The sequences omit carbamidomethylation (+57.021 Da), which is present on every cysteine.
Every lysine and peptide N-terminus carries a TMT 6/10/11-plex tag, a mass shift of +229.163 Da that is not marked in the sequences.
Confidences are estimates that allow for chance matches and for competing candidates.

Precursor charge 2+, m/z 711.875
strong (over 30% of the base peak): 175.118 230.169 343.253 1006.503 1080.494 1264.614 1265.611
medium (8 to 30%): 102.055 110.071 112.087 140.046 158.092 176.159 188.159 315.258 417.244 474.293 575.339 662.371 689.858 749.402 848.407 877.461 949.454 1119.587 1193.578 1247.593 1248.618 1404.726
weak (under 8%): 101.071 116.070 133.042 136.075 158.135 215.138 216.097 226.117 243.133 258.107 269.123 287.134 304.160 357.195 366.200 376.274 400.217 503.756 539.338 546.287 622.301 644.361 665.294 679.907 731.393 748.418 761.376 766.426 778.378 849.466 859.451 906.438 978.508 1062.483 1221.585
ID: IMTSSQELER, near certain, 99%
Mods: only the fixed ones | Share of listed intensity explained: 64% | Cleavages seen: 9 of 9 | Protein match: Protein transport protein Sec31A (NEMVEDRAFT_v1g100359, A7S107) | Species: Nematostella vectensis | Order not fixed by the main ion series: none
Fragment assignments:
mz,ion
230.169,cleaved tag
175.118,y1
1080.494,y9
1006.503,b7
343.253,b1
315.258,a1
417.244,y3
949.454,y8
877.461,b6
474.293,b2
662.371,b4
749.402,b5
1248.618,b9
575.339,b3
848.407,y7
158.092,y1-17
1119.587,b8
102.055,Imm-E
112.087,Imm-R-17
978.508,a7
287.134,y2-17
101.071,Imm-Q
400.217,y3-17
761.376,y6
243.133,EL internal
304.160,y2
215.138,EL-28 internal
731.393,b5-18
849.466,a6
859.451,b6-18
258.107,QE internal
644.361,b4-18
216.097,SQ internal
546.287,y4
1062.483,y9-18

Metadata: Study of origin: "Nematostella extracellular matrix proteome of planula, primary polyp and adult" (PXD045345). The analysed material came from Nematostella vectensis. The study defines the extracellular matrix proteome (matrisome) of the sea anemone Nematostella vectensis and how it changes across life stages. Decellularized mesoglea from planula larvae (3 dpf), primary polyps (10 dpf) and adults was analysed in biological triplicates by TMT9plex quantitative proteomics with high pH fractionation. The sample: material: decellularized mesoglea (extracellular matrix). Proteins were subjected to digestion with trypsin. Data acquired on Q Exactive.